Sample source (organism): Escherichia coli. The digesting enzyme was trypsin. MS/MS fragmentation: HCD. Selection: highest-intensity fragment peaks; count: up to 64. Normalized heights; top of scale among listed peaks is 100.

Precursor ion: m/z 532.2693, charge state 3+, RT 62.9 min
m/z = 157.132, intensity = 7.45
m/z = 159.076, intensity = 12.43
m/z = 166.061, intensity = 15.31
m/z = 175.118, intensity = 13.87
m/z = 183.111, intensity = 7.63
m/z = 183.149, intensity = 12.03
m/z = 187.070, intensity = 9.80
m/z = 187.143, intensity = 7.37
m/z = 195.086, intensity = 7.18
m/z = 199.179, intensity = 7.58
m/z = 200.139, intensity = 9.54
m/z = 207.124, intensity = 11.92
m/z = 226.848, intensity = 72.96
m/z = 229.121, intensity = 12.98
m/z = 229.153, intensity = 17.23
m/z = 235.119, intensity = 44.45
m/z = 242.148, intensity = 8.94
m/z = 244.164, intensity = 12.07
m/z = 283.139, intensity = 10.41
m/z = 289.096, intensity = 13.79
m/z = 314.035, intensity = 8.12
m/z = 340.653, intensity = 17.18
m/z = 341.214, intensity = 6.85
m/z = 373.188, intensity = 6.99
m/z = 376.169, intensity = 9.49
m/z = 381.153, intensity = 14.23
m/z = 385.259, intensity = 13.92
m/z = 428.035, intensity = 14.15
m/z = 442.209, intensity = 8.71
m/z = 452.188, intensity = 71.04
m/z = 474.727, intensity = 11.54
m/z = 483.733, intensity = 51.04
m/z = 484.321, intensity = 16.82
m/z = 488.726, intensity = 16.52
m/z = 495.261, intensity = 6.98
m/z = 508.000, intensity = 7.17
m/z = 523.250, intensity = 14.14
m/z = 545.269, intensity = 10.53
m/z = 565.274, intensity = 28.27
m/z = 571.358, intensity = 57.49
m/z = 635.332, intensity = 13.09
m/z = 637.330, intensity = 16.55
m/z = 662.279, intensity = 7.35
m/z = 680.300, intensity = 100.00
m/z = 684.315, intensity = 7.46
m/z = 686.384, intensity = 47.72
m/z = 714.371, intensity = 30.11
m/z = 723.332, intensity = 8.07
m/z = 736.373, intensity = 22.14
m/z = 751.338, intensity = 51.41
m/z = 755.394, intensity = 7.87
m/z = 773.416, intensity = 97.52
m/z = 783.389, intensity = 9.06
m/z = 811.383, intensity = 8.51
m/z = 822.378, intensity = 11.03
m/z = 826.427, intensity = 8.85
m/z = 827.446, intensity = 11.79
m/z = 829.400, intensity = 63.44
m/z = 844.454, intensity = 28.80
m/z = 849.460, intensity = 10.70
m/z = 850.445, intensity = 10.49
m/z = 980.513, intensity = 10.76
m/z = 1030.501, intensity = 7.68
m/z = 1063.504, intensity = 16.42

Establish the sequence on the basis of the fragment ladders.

Given a precursor m/z of 532.2693 and a charge of 3+, the neutral mass equals 1593.786 Da.

Reading the y ions from the C-terminus, with water plus a proton (19.018) as the start:
y2 229.153: +210.135 = a gap that fits L/I + P (order open)
y3 385.259: +156.106 = R
y4 484.321: +99.062 = V
y5 571.358: +87.037 = S
y6 686.384: +115.026 = D
y7 773.416: +87.032 = S
y8 844.454: +71.038 = A
y10 1030.501: +186.047 = a gap that fits A + D, or E + G (order open)
From the last y ion to the whole peptide (MH+): 564.29 = a gap, not read here

The b series goes from the N-terminus, and its starting value is a proton (1.007):
b2 195.086: +194.079 = a gap that fits G + H (order open)
b? 381.153: +186.067 = a gap that fits W, or A + D, or E + G (order open)
b? 452.188: +71.035 = A
b? 565.274: +113.086 = L/I
b? 680.300: +115.026 = D
b? 751.338: +71.038 = A
b? 822.378: +71.040 = A

Partial sequence: {194.079}{186.067}ALDAASDSVR{210.135}. Read L as L or I.

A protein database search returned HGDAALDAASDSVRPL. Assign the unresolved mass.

194.079: HG, 194.080 by calculation
186.067: DA, 186.064 by calculation
210.135: PL, 210.137 by calculation
Total: 1593.775 Da calculated, 1593.786 Da from the precursor.

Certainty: near certain
Peak assignments: 229.15: y2+ +PL, 385.26: y3+ +R, 484.32: y4+ +V, 571.36: y5+ +S, 686.38: y6+ +D, 773.42: y7+ +S, 844.45: y8+ +A, 1030.50: y10+ +DA, 195.09: b2+ +HG, 381.15: b4+ +DA, 452.19: b5+ +A, 565.27: b6+ +L, 283.14: b6++, 680.30: b7+ +D, 340.65: b7++, 751.34: b8+ +A, 376.17: b8++, 822.38: b9+ +A, 755.39: y7-H2O+, 662.28: b7-H2O+, 723.33: b15-H2O++, 159.08: int. AS, 187.07: int. DA